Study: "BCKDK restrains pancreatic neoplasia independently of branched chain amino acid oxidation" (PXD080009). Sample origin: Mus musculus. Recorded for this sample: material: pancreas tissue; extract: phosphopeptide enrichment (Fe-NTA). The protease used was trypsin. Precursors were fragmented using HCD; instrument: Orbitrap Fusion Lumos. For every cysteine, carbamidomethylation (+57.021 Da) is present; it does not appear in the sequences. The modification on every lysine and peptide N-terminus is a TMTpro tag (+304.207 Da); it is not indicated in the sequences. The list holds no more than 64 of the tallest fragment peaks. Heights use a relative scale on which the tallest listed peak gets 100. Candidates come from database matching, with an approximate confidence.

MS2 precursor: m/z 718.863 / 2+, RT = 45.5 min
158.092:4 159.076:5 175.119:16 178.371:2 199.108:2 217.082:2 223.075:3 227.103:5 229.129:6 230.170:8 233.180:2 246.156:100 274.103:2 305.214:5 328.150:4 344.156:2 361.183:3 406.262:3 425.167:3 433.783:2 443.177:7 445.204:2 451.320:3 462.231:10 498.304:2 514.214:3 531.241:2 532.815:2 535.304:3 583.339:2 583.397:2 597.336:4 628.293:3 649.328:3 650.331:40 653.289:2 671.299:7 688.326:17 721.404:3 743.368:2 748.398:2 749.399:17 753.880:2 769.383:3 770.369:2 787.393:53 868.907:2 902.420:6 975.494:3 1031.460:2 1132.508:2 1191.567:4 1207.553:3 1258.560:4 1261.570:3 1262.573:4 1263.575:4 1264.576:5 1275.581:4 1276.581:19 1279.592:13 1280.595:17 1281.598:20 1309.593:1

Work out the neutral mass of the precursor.
The calculation (m/z − 1.00728) × 2 returns 1435.711 Da.

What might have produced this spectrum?
TEDVPETDAR
Confidence in the match: near certain

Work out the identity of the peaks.
175.12 = y1; 246.16 = y2; 361.18 = y3; 462.23 = y4; 688.33 = y6; 787.39 = y7; 902.42 = y8; 1031.46 = y9; 406.26 = b1; 535.30 = b2; 650.33 = b3; 749.40 = b4; 975.49 = b6; 1191.57 = b8; 158.09 = y1-NH3; 229.13 = y2-NH3; 344.16 = y3-NH3; 445.20 = y4-NH3; 671.30 = y6-NH3; 769.38 = y7-H2O; 770.37 = y7-NH3; 721.40 = a4; 199.11 = int PE-CO; 217.08 = int TD; 227.10 = int PE; 328.15 = int PET; 443.18 = int PETD; 514.21 = int PETDA; 305.21 = tag ion

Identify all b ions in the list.
b1, b2, b3, b4, b6 and b8.

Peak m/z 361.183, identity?
m/z 361.183 = y3; the last 3 residues (DAR), charge 1+.

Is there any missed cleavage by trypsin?
None present.

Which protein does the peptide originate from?
Chymotrypsin-like elastase family member 1 (Cela1, Q91X79), residues 17 to 26.